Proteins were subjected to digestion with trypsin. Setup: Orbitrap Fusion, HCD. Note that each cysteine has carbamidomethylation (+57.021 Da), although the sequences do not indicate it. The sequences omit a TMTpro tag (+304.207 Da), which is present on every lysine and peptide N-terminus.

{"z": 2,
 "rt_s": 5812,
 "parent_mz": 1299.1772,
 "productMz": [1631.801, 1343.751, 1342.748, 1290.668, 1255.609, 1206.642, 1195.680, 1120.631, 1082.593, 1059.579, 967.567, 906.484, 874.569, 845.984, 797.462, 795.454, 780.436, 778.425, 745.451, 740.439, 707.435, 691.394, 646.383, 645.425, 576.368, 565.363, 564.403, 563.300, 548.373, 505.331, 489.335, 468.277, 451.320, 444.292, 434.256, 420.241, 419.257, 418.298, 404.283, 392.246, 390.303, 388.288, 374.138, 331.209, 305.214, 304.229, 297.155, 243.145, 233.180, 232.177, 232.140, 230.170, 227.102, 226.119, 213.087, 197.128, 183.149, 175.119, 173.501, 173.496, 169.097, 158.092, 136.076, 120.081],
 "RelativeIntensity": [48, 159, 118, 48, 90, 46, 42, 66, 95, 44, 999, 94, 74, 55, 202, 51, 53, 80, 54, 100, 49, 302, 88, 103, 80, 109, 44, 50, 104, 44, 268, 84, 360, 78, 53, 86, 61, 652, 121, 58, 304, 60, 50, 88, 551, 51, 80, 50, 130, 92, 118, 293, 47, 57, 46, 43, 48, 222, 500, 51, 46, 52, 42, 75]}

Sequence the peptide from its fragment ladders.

For precursor m/z 1299.1772 and charge 2+: neutral mass 2596.340 Da.

From a start of water plus a proton (19.018), the y ions read from the C-terminal end:
y1 175.119: +156.101 = R
y2 232.140: +57.021 = G
y3 331.209: +99.069 = V
y4 444.292: +113.083 = L/I
y ion 740.439: +296.147 = a stretch that the mass alone does not identify
y ion 797.462: +57.023 = G
y ion 967.567: +170.105 = possibly A + V, or G + L/I (order not shown)
y ion 1082.593: +115.026 = D
y ion 1195.680: +113.087 = L/I
y ion 1342.748: +147.068 = F
Step from the last y ion to MH+: 1254.60 = a stretch that the mass alone does not identify

b ladder from the N-terminus, baseline proton = 1.007:
b1 418.298: +417.291 = L/I with the terminal +304.21
b2 489.335: +71.037 = A
b3 576.368: +87.033 = S
b4 691.394: +115.026 = D
b5 778.425: +87.031 = S
b6 906.484: +128.059 = Q
b ion 1255.609: +349.125 = possibly W + Y (order not shown)

The steps fix LASDSQ{349.125}FLD{170.105}G{296.147}LVGR, where a mass stands for residues that they leave open. I and L are not distinguished.

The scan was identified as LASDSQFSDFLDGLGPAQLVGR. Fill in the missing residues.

The gap of 349.125 is FSD, calculated 349.127.
The gap of 170.105 is GL, calculated 170.106.
The gap of 296.147 is PAQ, calculated 296.148.
Total: 2596.346 Da calculated, 2596.340 Da from the precursor.

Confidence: 99%
Marked peaks:
y1 +R 175.119
y2 +G 232.140
y3 +V 331.209
y4 +L 444.292
y7 +PAQ 740.439
y8 +G 797.462
y10 +GL 967.567
y11 +D 1082.593
y12 +L 1195.680
y13 +F 1342.748
b1 +L 418.298
b2 +A 489.335
b3 +S 576.368
b4 +D 691.394
b5 +S 778.425
b6 +Q 906.484
b9 +FSD 1255.609
y1-NH3 158.092
y8-NH3 780.436
a1 390.303
a3 548.373
parent-NH3 2+ 1290.668
internal PA 169.097
internal GPA 226.119
internal PAQ 297.155
immonium F 120.081
whole tag 305.214
y13 M+1 1343.751